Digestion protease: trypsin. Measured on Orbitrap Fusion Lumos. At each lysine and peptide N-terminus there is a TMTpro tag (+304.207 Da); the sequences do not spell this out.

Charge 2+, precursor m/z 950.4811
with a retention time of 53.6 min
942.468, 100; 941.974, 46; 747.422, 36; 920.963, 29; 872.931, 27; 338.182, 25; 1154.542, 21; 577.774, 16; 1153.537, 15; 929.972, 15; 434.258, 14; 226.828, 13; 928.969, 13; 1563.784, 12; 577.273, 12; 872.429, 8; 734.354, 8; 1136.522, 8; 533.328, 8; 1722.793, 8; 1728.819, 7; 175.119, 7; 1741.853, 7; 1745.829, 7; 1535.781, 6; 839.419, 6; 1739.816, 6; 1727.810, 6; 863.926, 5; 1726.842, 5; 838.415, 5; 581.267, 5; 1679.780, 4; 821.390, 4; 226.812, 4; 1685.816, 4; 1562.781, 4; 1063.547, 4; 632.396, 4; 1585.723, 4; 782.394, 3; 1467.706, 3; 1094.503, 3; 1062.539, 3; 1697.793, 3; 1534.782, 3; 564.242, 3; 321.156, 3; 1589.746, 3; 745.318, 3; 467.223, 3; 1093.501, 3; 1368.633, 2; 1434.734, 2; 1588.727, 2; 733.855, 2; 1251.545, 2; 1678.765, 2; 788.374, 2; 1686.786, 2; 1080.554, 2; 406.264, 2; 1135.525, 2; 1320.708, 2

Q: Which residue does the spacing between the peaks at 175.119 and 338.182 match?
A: The match is tyrosine (Y): gap 163.063, residue mass 163.063.

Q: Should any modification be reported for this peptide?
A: The answer is no.

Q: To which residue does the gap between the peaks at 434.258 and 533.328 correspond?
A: The separation is 99.070, consistent with valine (V) at residue mass 99.068.

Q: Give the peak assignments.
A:
| m/z | ion |
|---|---|
| 175.119 | y1 |
| 338.182 | y2 |
| 467.223 | y3 |
| 581.267 | y4 |
| 838.415 | y6 |
| 1153.537 | y8 |
| 577.273 | y8 2+ |
| 733.855 | y11 2+ |
| 434.258 | b1 |
| 533.328 | b2 |
| 632.396 | b3 |
| 747.422 | b4 |
| 1062.539 | b6 |
| 1562.781 | b10 |
| 321.156 | y2-NH3 |
| 564.242 | y4-NH3 |
| 821.390 | y6-NH3 |
| 1135.525 | y8-H2O |
| 1136.522 | y8-NH3 |
| 1251.545 | y9-NH3 |
| 406.264 | a1 |
| 1534.782 | a10 |
| 941.974 | p-NH3 2+ |
| 577.774 | y8 2+ isotope |
| 942.468 | p-NH3 2+ isotope |
| 1063.547 | b6 isotope |
| 1154.542 | y8 isotope |

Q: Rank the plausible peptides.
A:
#1 EVVDWETRNEYR (very high)

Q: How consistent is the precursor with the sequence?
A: The deviation from the calculated m/z of 950.4796 is +1.5 ppm.

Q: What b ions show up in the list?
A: b1, b2, b3, b4, b6 and b10.

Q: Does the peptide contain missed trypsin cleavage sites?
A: The count is 1, after R8.